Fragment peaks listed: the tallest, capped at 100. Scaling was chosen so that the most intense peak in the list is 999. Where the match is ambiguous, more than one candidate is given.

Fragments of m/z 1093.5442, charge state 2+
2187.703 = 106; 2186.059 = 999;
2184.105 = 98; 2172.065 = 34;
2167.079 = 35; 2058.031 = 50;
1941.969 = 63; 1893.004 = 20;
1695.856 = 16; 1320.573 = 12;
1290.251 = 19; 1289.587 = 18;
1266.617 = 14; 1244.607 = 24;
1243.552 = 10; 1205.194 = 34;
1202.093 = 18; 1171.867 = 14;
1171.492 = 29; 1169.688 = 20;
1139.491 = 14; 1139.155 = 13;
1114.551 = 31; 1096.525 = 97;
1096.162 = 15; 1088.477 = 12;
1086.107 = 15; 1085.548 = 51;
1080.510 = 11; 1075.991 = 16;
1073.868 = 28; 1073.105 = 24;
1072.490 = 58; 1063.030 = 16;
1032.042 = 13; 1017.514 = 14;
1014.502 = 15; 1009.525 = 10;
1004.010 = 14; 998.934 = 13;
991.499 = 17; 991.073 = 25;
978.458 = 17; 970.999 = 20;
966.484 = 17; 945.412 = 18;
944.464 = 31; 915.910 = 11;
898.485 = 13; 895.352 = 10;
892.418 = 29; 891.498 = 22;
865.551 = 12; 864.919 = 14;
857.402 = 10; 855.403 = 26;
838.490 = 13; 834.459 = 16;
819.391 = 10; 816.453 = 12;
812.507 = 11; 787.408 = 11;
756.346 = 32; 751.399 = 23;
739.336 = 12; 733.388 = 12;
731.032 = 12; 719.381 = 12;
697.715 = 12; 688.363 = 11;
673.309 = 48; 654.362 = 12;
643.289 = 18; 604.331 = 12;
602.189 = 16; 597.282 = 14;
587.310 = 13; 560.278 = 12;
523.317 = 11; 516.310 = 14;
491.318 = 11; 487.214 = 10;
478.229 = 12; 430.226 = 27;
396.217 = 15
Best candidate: GTGLEGGTTGIQSEFFINTTR
Conf.: 0.80
Assigned peaks: y5 (604.33), y6 (751.40), y7 (898.49), y9 (1114.55), y16++ (864.92), y19++ (1014.50), b8 (673.31), b11 (944.46), b17 (1695.86), y5-NH3 (587.31), y6-H2O (733.39), y8-H2O (1009.53), y9-H2O (1096.53), b9-H2O (756.35), prec (2186.06)

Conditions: Sample from Homo sapiens. Experimental condition: material: esophageal biopsy. Digestion: trypsin. Acquisition instrument: timsTOF Pro 2.